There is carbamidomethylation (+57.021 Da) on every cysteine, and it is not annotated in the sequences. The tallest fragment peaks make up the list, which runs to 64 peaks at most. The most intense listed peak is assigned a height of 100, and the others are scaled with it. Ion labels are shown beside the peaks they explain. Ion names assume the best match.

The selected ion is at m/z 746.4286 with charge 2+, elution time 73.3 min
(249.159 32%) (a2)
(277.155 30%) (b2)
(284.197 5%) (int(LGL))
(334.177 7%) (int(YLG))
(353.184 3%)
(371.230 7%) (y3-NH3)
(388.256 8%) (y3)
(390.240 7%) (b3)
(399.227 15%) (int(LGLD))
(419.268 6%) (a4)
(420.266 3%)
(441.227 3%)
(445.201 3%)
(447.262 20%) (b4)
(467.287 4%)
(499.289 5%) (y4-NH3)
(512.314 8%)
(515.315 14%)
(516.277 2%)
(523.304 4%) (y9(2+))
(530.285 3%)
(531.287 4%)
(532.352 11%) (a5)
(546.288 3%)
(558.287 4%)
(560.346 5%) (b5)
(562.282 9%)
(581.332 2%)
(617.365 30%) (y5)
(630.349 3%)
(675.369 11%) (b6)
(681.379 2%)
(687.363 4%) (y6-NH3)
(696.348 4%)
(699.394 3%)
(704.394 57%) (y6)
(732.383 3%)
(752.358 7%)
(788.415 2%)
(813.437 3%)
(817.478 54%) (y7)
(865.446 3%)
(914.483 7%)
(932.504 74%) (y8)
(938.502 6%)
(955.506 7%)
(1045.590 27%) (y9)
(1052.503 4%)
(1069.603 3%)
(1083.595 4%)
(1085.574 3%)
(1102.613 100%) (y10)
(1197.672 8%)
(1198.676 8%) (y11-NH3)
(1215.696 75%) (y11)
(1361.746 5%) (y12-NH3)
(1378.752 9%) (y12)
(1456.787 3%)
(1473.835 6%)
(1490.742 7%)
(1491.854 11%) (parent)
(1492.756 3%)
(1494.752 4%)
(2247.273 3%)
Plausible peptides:
#1 LYLGLDLSTQQLK | 99%
PTMs: none
Molecular formula: C68H114N16O21
Calculated mass: 1490.8344 Da
Explained intensity: 80%
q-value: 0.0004
Measured neutral mass: 1490.843 Da

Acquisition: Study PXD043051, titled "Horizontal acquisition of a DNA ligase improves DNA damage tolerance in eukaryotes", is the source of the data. The analysed material came from Adineta vaga. Sample conditions: material: whole animal soluble protein extract. Digestion enzyme: trypsin. MS instrument: timsTOF Pro.